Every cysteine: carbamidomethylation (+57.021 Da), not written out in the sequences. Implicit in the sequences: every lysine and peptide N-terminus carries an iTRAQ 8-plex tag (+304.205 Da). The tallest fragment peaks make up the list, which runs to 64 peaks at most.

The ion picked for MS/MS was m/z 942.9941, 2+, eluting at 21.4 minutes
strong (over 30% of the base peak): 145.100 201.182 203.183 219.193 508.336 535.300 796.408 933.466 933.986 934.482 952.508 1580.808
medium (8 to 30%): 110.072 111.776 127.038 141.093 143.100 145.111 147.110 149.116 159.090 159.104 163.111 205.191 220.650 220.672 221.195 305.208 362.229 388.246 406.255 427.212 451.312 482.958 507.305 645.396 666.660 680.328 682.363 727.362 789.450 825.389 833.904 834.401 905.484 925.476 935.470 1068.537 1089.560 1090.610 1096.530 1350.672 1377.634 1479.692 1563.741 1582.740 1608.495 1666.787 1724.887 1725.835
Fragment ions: 451.312 (y1), 508.336 (y2), 645.396 (y3), 789.450 (y5), 952.508 (y6), 1089.560 (y7), 1350.672 (y9), 1479.692 (y10), 406.255 (b1), 535.300 (b2), 682.363 (b3), 796.408 (b4), 933.466 (b5), 1096.530 (b6), 1377.634 (b9), 935.470 (y6-NH3), 680.328 (b9-H2O++), 507.305 (a2), 1068.537 (a6), 933.986 (p-H2O++), 934.482 (p-NH3++), 110.072 (imm(H)), 305.208 (whole tag)
Possible peptides:
* TEFNHYGSHGK [confident, 99%]
Molecular formula: C70[13C]14H125N23[15N]2O24 | Calculated monoisotopic mass: 1883.9740 Da | Precursor error: -0.2 ppm | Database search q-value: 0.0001 | Termini: one end was not made by the enzyme | Residues the ladder does not order: G7-S8

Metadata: The biological source of the sample is Penaeus vannamei. Sample conditions: material: hepatopancreas; treatment: white spot syndrome virus infection; time: 12 h post infection. The digest was prepared with trypsin. MS instrument: Q Exactive HF.